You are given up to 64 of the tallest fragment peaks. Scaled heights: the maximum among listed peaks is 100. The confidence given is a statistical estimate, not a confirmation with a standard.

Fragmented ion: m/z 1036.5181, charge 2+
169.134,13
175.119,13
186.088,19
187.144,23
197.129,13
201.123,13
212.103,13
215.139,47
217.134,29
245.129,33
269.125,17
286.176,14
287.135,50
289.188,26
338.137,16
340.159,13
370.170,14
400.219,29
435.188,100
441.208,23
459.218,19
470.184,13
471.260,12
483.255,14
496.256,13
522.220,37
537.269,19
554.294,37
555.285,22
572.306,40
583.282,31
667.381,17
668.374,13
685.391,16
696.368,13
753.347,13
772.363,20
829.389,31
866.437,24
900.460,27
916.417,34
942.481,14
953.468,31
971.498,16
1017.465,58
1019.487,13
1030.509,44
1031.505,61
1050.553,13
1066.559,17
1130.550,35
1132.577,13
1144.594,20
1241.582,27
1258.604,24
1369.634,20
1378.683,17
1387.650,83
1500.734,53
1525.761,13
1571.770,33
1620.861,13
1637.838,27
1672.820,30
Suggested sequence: LTGQTAIEQLTSGHLSPFGD
Confidence in the match: secure
Modified residues: none
Elemental formula: C90H142N24O32
Theoretical neutral mass: 2071.0222 Da
Precursor mass error: -0.3 ppm
Bonds covered: 14 of 19
Protein: Light harvesting complex protein (LHCP29, D7FPU8)
Species: Ectocarpus siliculosus
Cleavage: one end was not made by the enzyme
Residues the ladder does not order: L1-T2, G3-Q4, H14-L15, F18-D20
Fragment assignments:
- 338.14: y3
- 435.19: y4
- 522.22: y5
- 772.36: y7
- 829.39: y8
- 916.42: y9
- 1017.47: y10
- 1130.55: y11
- 1258.60: y12
- 1387.65: y13
- 1500.73: y14
- 1571.77: y15
- 1672.82: y16
- 215.14: b2
- 400.22: b4
- 572.31: b6
- 685.39: b7
- 942.48: b9
- 1637.84: b16
- 1241.58: y12-NH3
- 1369.63: y13-H2O
- 197.13: b2-H2O
- 483.26: b5-H2O
- 554.29: b6-H2O
- 667.38: b7-H2O
- 187.14: a2
- 186.09: int GQ
- 201.12: int LS
- 217.13: int PF-CO
- 245.13: int PF
- 269.13: int TGQ-H2O
- 286.18: int TAI
- 287.14: int TGQ

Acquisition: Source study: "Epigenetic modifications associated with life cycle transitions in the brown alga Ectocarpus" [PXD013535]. Biological source: Ectocarpus siliculosus. Histones acid-extracted from isolated nuclei, TCA-precipitated, separated on 14% SDS-PAGE; bands excised and digested with trypsin/LysC (or chymotrypsin, ArgC, elastase); nanoLC-MS/MS on Q Exactive HF-X or TripleTOF 6600, Mascot search. Experimental condition: strain: Ec32; material: histones from isolated nuclei; extract: acid-extracted histones, SDS-PAGE gel band, protease digest. Enzymatic digestion was performed using trypsin. The instrument was Q Exactive HF-X, and the fragmentation method was HCD.